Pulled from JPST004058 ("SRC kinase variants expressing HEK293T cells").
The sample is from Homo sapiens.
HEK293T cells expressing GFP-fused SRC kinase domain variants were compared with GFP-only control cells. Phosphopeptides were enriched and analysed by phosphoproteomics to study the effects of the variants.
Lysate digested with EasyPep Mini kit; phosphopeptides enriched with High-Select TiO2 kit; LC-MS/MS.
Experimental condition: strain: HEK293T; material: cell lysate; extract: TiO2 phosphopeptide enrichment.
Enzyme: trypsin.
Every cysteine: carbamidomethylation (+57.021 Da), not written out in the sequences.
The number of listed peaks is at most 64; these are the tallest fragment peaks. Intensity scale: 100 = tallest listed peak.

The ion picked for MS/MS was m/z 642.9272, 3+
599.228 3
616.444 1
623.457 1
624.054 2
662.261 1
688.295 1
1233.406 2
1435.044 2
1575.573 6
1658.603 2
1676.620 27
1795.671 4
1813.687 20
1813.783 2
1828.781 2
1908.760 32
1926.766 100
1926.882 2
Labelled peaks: y5 at 662.26; y9 at 1233.41; y12 at 1575.57; y13-H2O at 1658.60; y13 at 1676.62; y14-H2O at 1795.67; y14 at 1813.69; p at 1926.77
First choice: IHTGERPY[+79.9663]ACPDCDR (90%)
Chemical formula: C75H116N25O29PS2
Calculated mass: 1925.7550 Da
Precursor error: +2.5 ppm
Cleavages seen: 5 of 14
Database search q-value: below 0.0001
From protein: DNA-binding protein REPIN1 (REPIN1, Q9BWE0)
Taxon: Homo sapiens
Measured neutral mass: 1925.760 Da